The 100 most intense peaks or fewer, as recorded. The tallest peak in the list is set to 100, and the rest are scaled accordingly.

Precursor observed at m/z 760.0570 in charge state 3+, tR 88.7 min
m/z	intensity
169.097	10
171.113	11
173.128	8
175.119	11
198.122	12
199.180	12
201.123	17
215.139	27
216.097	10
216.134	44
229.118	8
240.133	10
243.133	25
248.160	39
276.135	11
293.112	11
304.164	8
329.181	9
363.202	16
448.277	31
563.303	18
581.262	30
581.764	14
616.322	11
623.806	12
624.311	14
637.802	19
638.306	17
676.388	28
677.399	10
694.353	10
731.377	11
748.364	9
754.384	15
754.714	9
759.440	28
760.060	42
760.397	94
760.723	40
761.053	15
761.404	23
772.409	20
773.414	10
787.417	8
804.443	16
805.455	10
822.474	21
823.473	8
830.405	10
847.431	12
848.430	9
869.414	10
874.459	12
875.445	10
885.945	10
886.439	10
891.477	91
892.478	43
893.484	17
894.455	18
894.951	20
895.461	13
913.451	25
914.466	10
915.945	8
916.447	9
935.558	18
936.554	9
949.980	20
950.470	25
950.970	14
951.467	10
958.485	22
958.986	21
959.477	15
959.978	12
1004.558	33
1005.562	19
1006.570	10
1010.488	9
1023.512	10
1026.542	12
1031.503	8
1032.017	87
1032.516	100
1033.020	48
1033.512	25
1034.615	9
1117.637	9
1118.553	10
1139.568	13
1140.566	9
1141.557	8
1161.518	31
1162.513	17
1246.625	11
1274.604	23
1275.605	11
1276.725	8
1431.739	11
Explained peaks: 248.160: y(2), 448.277: y(4), 563.303: y(5), 676.388: y(6), 804.443: y(7), 891.477: y(8), 1004.558: y(9), 1117.637: y(10), 1431.739: y(12), 894.455: y(15)(2+), 958.485: y(16)(2+), 1032.017: y(17)(2+), 216.134: b(2), 363.202: b(3), 748.364: b(6), 847.431: b(7), 1010.488: b(8), 1161.518: b(9), 581.262: b(9)(2+), 1274.604: b(10), 637.802: b(10)(2+), 694.353: b(11)(2+), 915.945: b(15)(2+), 787.417: y(7)-17, 874.459: y(8)-17, 885.945: y(15)-17(2+), 949.980: y(16)-17(2+), 1023.512: y(17)-17(2+), 198.122: b(2)-18, 830.405: b(7)-17, 754.384: prec-17(3+), 760.060: prec(3+), 173.128: LS-28 internal, 201.123: LS internal, 215.139: IT internal, 216.097: SQ internal, 229.118: EV internal, 276.135: FQ internal, 329.181: LSQ internal, 581.764: b(9)(2+) 13C, 638.306: b(10)(2+) 13C, 754.714: prec-17(3+) 13C, 760.397: prec(3+) 13C, 848.430: b(7) 13C, 886.439: y(15)-17(2+) 13C, 892.478: y(8) 13C, 893.484: y(8) 13C2, 894.951: y(15)(2+) 13C, 916.447: b(15)(2+) 13C, 958.986: y(16)(2+) 13C, 1005.562: y(9) 13C, 1006.570: y(9) 13C2, 1032.516: y(17)(2+) 13C, 1033.020: y(17)(2+) 13C2, 1162.513: b(9) 13C, 1275.605: b(10) 13C
Peptide call: SKFQQEVYELLSQLDSITK, carrying a sodium ion in place of a proton (+21.982 Da) at an undetermined site
Est. probability: 90%
Protein match: Paramyosin (100114679, A0A7M7H8N9); Organism: Nasonia vitripennis; Neutral mass: 2277.149 Da

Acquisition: The sample analysed here came from Nasonia vitripennis. Enzymatic digestion was performed using trypsin. Analysis was carried out on Q Exactive HF.